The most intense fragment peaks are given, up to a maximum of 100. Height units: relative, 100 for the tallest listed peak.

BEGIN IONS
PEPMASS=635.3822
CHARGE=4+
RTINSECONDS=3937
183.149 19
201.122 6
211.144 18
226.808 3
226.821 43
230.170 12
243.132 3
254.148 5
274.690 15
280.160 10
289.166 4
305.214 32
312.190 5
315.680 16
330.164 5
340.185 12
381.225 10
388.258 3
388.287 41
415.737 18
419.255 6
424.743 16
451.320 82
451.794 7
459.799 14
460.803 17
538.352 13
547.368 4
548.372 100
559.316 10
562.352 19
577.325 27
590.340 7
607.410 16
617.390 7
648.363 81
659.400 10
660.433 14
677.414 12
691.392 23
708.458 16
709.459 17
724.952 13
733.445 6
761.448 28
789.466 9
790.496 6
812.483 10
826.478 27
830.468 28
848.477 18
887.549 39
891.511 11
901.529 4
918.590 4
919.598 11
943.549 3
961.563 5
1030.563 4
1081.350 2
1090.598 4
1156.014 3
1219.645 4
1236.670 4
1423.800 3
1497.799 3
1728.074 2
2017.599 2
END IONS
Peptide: [+304.2071]-NGTAISLEEK[+304.2071]PLEPK[+304.2071]
Probability: 0.99
Mods: a TMTpro tag on the N-terminus, a TMTpro tag on K10 and a TMTpro tag on K15; Formula: C95[13C]21H195N21[15N]6O34; Theoretical neutral mass: 2537.4886 Da; Precursor mass error: +4.3 ppm; Share of listed intensity explained: 64%; Backbone bonds with an ion: 13 of 14; Observed mass: 2537.500 Da; Order not shown by the fragments: G2-T3
Fragment annotation:
m/z 183.149: PL-CO internal
m/z 201.122: IS internal
m/z 211.144: PL internal
m/z 243.132: LE internal
m/z 274.690: y2++
m/z 305.214: tag ion
m/z 330.164: SLE internal
m/z 340.185: PLE internal
m/z 419.255: b1
m/z 451.320: y1
m/z 548.372: y2
m/z 559.316: b3-H2O
m/z 562.352: EK[+304.2071] internal
m/z 577.325: b3
m/z 648.363: b4
m/z 659.400: y3-H2O
m/z 660.433: y6++
m/z 677.414: y3
m/z 691.392: EEK[+304.2071] internal
m/z 724.952: y7++
m/z 761.448: b5
m/z 789.466: y8++
m/z 790.496: y4
m/z 826.478: b10++
m/z 830.468: b6-H2O
m/z 848.477: b6
m/z 887.549: y5
m/z 943.549: b7-H2O
m/z 961.563: b7
m/z 1090.598: b8
m/z 1219.645: b9

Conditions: Proteins were subjected to digestion with trypsin. Run on Orbitrap Fusion Lumos.